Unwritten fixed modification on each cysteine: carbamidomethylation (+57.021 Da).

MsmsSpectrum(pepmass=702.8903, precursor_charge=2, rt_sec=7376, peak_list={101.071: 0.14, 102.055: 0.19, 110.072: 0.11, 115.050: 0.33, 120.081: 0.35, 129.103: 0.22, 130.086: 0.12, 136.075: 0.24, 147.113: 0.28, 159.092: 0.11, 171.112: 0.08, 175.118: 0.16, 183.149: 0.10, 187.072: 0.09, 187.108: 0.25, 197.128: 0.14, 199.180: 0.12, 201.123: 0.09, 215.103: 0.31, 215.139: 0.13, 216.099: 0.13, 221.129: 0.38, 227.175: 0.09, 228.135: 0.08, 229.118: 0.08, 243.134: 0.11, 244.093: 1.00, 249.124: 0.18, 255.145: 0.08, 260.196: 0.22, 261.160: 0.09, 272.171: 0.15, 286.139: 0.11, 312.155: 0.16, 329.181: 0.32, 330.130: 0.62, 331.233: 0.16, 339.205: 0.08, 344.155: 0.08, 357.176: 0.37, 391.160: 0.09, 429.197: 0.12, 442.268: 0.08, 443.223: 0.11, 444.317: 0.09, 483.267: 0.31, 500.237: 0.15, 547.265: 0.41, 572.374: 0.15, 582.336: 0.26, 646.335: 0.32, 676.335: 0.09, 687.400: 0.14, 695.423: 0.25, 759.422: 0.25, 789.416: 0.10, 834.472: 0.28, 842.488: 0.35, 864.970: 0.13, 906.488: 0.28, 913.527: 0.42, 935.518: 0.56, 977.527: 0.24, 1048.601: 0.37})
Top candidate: GGEILTFDQLALK
Conf.: high, 99%
Lower-ranked matches: none close
Modified residues: none; Calculated mass: 1403.7660 Da; Error: +0.0 ppm; Explained intensity: 41%; Backbone bonds with an ion: 11 of 12; Observed mass: 1403.766 Da
Marked peaks: y1 at 147.113; y2 at 260.196; y3 at 331.233; y4 at 444.317; y5 at 572.374; y6 at 687.400; y7 at 834.472; y8 at 935.518; y9 at 1048.601; b2 at 115.050; b3 at 244.093; b4 at 357.176; y1-H2O at 129.103; y1-NH3 at 130.086; a3 at 216.099; a4 at 329.181; int FDQ at 391.160; imm. Q at 101.071; imm. E at 102.055; imm. F at 120.081

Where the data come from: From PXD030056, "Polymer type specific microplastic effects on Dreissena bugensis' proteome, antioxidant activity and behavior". Origin (species): Dreissena rostriformis bugensis. Sample details: material: digestive gland. The proteins underwent trypsin digestion. The instrument in this experiment was Q Exactive HF-X.